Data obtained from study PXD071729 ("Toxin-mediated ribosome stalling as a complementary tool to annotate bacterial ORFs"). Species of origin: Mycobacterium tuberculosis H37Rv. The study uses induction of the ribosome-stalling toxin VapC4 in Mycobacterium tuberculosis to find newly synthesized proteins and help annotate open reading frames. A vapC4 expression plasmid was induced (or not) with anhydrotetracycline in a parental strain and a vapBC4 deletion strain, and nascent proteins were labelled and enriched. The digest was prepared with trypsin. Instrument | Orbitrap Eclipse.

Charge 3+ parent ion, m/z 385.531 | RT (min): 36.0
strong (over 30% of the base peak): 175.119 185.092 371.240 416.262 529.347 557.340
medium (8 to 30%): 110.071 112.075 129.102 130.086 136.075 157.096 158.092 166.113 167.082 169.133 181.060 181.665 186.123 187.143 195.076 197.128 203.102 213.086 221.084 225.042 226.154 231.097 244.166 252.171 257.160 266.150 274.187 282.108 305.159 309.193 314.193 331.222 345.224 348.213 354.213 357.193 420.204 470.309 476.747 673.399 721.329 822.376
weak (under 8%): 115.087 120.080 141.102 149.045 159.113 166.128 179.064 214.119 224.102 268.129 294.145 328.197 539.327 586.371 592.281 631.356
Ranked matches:
  TTLTEYDRR | almost certain
Modifications: none; Chemical formula: C48H79N15O18; Theoretical neutral mass: 1153.5728 Da; Matched intensity: 25%; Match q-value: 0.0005; Protein: Probable redox regulatory protein Rv0495c (Rv0495c, P9WKU5); Protein positions: 219-227; Observed mass: 1153.571 Da; Order not fixed by the main ion series: T4-E5, Y6-D7
Annotation: [(136.075, "imm(Y)"), (158.092, "y1-NH3+"), (166.113, "y2++"), (175.119, "y1+"), (185.092, "b2-H2O+"), (203.102, "b2+"), (305.159, "y4++"), (314.193, "y2-NH3+"), (331.222, "y2+"), (420.204, "y6++"), (476.747, "y7++"), (592.281, "y4-NH3+"), (721.329, "y5-NH3+"), (822.376, "y6-NH3+")]